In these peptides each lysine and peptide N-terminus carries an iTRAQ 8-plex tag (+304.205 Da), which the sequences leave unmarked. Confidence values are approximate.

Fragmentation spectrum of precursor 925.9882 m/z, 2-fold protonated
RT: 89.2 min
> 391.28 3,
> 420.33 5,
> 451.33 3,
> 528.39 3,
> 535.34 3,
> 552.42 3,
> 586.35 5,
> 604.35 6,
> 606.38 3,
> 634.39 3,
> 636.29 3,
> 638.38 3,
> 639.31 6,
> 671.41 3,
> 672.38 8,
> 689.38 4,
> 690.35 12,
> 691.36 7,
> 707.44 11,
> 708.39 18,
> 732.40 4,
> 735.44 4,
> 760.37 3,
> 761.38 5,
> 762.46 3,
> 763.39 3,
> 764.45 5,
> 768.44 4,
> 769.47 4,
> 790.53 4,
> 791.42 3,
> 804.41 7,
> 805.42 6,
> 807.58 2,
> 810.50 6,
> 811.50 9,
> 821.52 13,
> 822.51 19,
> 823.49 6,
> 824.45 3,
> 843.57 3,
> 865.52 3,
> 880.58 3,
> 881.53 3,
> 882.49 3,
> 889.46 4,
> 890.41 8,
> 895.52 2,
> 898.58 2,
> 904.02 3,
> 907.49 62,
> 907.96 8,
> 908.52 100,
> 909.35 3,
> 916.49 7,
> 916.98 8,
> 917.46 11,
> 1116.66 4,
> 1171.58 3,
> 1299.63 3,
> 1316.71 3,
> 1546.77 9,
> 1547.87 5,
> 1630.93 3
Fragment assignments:
mz,ion
451.33,y1+ +K
552.42,y2+ +T
843.57,y4+ +YQ
1116.66,y6+ +SW
1316.71,y8+ +AE
606.38,b3+ +TEA
735.44,b4+ +E
822.51,b5+ +S
1171.58,b7+ +WY
804.41,b5-H2O+
707.44,a4+
916.98,parent-H2O++
823.49,b5+ iso1
Interpretation: TEAESWYQTK
Certainty: 90%
PTMs: only the fixed ones; Formula: C69[13C]14H127N19[15N]2O26; Share of listed intensity explained: 16%; Bonds covered: 8 of 9; Protein: Keratin, type II cytoskeletal 5 (KRT5, P13647); Precursor neutral mass: 1849.962 Da; Order not shown by the fragments: T1-E2

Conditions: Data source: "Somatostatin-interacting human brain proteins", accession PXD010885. Sample source (organism): Homo sapiens. Sample conditions: material: brain frontal lobe extract; clinical group: non-dementia postmortem; extract: streptavidin affinity capture eluate with biotinylated somatostatin peptide baits; mixed baits: SST28, SST14, SST14Δ7–10 control. Digestion of the proteins employed trypsin. Instrument and fragmentation method: Orbitrap Fusion ETD, CID. Fragments were measured at unit resolution, so match them within 0.5 m/z.